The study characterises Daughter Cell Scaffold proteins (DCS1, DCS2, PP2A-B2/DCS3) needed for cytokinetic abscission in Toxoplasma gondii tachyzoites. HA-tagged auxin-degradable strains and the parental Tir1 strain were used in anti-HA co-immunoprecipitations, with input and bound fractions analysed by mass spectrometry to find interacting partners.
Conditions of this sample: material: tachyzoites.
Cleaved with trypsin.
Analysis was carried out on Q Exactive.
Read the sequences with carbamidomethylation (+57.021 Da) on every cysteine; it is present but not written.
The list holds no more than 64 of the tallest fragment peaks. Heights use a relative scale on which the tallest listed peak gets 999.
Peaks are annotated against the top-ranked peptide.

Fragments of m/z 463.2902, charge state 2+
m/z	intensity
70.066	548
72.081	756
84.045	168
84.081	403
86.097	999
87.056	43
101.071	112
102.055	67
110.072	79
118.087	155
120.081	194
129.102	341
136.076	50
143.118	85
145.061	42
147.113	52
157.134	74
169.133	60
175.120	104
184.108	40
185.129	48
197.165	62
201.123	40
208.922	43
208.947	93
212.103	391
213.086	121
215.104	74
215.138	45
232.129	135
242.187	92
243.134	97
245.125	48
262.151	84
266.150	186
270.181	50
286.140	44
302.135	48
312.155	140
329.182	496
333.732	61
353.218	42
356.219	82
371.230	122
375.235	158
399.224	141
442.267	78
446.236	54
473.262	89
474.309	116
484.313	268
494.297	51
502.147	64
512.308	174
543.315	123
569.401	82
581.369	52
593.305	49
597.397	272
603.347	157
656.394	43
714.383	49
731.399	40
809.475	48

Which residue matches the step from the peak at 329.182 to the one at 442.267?
A difference of 113.085 is observed; it matches leucine or isoleucine (L/I), residue mass 113.084.

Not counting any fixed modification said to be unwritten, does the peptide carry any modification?
Nope.

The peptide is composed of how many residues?
A total of 8 residues.

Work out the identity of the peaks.
86.097 Imm-L/I, 72.081 Imm-V, 70.066 Imm-P, 329.182 y3, 84.081 Imm-K-NH3, 212.103 internal PN, 597.397 b5, 484.313 b4, 84.045 Imm-E-H2O, 118.087 y1, 312.155 y3-NH3, 232.129 y2, 371.230 b3, 243.134 internal EL, 242.187 b2, 569.401 a5, 356.219 internal ELL, 442.267 y4, 215.104 y2-NH3, 102.055 Imm-E, 215.138 internal EL-CO, 87.056 Imm-N, 353.218 b3-H2O, 184.108 internal PN-CO

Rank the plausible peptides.
LKELLPNV
Reliability: almost certain, 99%
Likely co-fragmented peptide: KITEALQEVLSR, charge 3, m/z 462.94; its peaks: 175.120 y1, 262.151 y2, 375.235 y3, 543.315 b5, 603.347 y5, 656.394 b6